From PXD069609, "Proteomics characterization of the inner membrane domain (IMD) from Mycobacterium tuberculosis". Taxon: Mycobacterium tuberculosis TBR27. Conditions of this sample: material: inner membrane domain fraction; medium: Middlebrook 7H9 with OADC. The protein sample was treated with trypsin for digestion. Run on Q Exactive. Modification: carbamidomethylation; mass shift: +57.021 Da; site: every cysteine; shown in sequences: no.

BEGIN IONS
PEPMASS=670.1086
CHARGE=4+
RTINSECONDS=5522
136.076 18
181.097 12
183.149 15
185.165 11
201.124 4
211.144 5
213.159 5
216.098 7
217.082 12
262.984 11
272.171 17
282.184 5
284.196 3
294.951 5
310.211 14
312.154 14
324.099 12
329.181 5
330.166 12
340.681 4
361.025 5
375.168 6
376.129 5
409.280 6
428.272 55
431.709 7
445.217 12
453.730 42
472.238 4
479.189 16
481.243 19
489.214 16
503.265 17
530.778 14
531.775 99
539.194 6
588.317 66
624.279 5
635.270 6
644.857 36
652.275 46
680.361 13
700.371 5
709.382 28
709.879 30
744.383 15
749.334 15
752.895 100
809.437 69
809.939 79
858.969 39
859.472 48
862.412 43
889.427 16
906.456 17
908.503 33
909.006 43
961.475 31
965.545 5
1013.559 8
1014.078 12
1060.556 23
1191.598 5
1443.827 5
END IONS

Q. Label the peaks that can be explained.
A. 136.076: imm(Y) | 183.149: internal LP-28 | 185.165: internal IV-28 | 201.124: internal IS | 211.144: internal LP | 213.159: internal IV | 216.098: internal SQ | 217.082: internal SE | 272.171: y(2) | 284.196: internal ILG | 310.211: internal PIV | 312.154: internal ISE-18 | 324.099: b(2) | 329.181: internal SQL | 330.166: internal ISE | 340.681: y(5)^2 | 376.129: internal CSQ | 409.280: internal PIVV | 428.272: y(3) | 445.217: y(7)-17^2 | 453.730: y(7)^2 | 479.189: internal PEHD | 489.214: internal CSQL | 503.265: y(8)^2 | 531.775: y(9)^2 | 539.194: b(4) | 588.317: y(10)^2 | 624.279: a(5) | 644.857: y(11)^2 | 652.275: b(5) | 680.361: y(5) | 700.371: y(12)-18^2 | 709.382: y(12)^2 | 709.879: y(12)^2 M+1 | 744.383: y(13)-17^2 | 749.334: b(6) | 752.895: y(13)^2 | 809.437: y(14)^2 | 809.939: y(14)^2 M+1 | 858.969: y(15)^2 | 859.472: y(15)^2 M+1 | 862.412: b(7) | 889.427: y(7)-17 | 906.456: y(7) | 908.503: y(16)^2 | 909.006: y(16)^2 M+1 | 961.475: b(8) | 1013.559: y(18)^2 | 1060.556: b(9)

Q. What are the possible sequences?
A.
  YCSQLPIVVISEILGVPEHDRPR (99%)